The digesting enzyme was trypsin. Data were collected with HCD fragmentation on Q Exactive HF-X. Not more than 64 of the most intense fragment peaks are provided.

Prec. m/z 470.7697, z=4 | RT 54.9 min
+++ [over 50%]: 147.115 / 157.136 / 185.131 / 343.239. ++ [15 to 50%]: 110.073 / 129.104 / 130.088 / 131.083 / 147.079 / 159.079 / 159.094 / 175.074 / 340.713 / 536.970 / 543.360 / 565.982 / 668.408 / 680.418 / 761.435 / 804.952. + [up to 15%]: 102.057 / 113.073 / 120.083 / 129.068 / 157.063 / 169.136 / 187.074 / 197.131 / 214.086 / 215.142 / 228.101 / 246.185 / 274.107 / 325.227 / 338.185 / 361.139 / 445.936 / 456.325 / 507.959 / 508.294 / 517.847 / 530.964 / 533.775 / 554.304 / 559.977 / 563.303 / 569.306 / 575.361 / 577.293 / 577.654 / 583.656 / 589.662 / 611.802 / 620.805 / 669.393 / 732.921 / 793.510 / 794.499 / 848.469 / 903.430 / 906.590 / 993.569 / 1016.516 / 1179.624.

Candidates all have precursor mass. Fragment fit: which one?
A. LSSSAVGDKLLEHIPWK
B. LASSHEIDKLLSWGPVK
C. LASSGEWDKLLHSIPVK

C

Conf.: 99%
Peak annotations:
  102.057 E immonium
  110.073 H immonium
  129.104 y1-H2O
  130.088 y1-NH3
  131.083 internal AS-CO
  147.079 internal SS-CO
  147.115 y1
  157.063 internal SS-H2O
  157.136 a2
  159.079 internal AS
  159.094 W immonium
  169.136 internal PV-CO
  175.074 internal SS
  185.131 b2
  187.074 internal GE
  197.131 internal PV
  246.185 y2
  274.107 internal SGE
  325.227 y3-H2O
  338.185 internal LHS
  340.713 y6²⁺
  343.239 y3
  361.139 internal SSGE
  445.936 y11³⁺
  456.325 y4
  507.959 y13³⁺
  508.294 y13³⁺+i
  517.847 y9²⁺
  536.970 y14³⁺
  543.360 y5
  565.982 y15³⁺
  575.361 y10²⁺
  589.662 y16³⁺
  668.408 y11²⁺
  680.418 y6
  732.921 y12²⁺
  761.435 y13²⁺
  793.510 y7
  804.952 y14²⁺
  848.469 y15²⁺
  906.590 y8